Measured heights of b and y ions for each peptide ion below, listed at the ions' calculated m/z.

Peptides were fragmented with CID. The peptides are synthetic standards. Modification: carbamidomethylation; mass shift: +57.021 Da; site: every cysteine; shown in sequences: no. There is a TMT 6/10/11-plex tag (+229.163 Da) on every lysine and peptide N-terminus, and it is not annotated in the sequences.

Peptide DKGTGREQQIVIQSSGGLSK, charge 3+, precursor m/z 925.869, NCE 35
345.197 2059 b1; 345.721 588 y5++; 376.276 2941 y1;
432.753 294 y7++; 463.308 3235 y2; 537.327 1176 b6++;
576.392 588 y3; 601.848 1471 b7++; 602.859 882 y10++;
633.413 1471 y4; 665.878 1471 b8++; 690.435 4118 y5;
702.455 1176 b2; 729.907 4412 b9++; 759.477 1176 b3;
777.467 7059 y6; 786.449 7059 b10++; 787.459 1176 y13++;
835.983 10000 b11++; 851.980 588 y14++; 860.524 1471 b4;
864.499 7647 y7; 892.525 8235 b12++; 917.546 1471 b5;
956.554 6768 b13++; 958.542 1765 y16++; 992.557 4412 y8;
1000.070 2941 b14++; 1009.066 588 y17++; 1037.576 1765 y18++;
1043.586 1471 b15++; 1072.097 1765 b16++; 1073.647 588 b6;
1100.608 2647 b17++; 1105.641 4706 y9; 1157.150 2353 b18++;
1200.666 1471 b19++; 1202.689 588 b7; 1204.710 2647 y10;
1216.205 6471 y19++; 1317.794 882 y11; 1330.748 294 b8;
1445.853 294 y12; 1458.807 294 b9; 1573.911 588 y13;
1670.959 294 b11; 1784.043 588 b12

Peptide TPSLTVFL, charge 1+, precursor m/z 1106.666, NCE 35
331.218 700 b1; 515.303 1000 b3; 628.387 2700 b4;
729.434 7002 b5; 776.455 2000 y7; 828.503 10000 b6;
975.571 9199 b7

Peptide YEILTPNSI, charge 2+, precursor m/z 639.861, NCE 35
393.234 100 b1; 430.230 7900 y4; 522.276 600 b2;
531.277 3301 y5; 635.360 100 b3; 748.444 3301 b4;
757.445 200 y7; 849.492 10000 b5; 1060.588 200 b7

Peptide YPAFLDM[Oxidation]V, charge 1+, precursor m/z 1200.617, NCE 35
393.234 800 b1; 490.286 100 b2; 561.323 800 b3;
640.301 200 y5; 708.392 1801 b4; 808.391 4199 y7;
821.476 2200 b5; 936.503 10000 b6; 1083.538 1400 b7

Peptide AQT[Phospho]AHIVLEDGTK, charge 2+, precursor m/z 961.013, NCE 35
301.207 700 b1; 376.276 8999 y1; 429.266 900 b2;
446.253 200 y6++; 466.234 200 b6++; 477.323 500 y2;
534.345 10000 y3; 552.329 600 y8++; 572.310 300 b8++;
610.280 300 b3; 636.831 100 b9++; 649.372 1899 y4;
656.377 500 y10++; 681.317 400 b4; 694.345 200 b10++;
746.884 200 y11++; 773.379 2600 b12++; 778.414 1700 y5;
810.913 200 y12++; 818.376 2400 b5; 891.498 3501 y6;
931.460 3899 b6; 990.567 4600 y7; 1030.528 1700 b7;
1103.651 2400 y8; 1143.612 800 b8; 1240.710 3401 y9;
1272.655 900 b9; 1311.747 7002 y10; 1387.682 5098 b10;
1492.761 200 y11; 1545.751 400 b12

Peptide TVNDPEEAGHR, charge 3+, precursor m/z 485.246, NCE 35
175.119 900 y1; 185.103 100 y3++; 220.622 200 y4++;
285.143 100 y5++; 312.178 300 y2; 331.218 300 b1;
349.664 100 y6++; 369.199 1500 y3; 398.191 10000 y7++;
430.286 1000 b2; 440.236 2300 y4; 455.704 1300 y8++;
512.726 200 y9++; 544.329 900 b3; 562.260 100 y10++;
569.279 2400 y5; 640.309 1100 b10++; 659.356 6699 b4;
698.322 900 y6; 756.409 200 b5; 795.374 700 y7;
885.452 500 b6; 1014.494 100 b7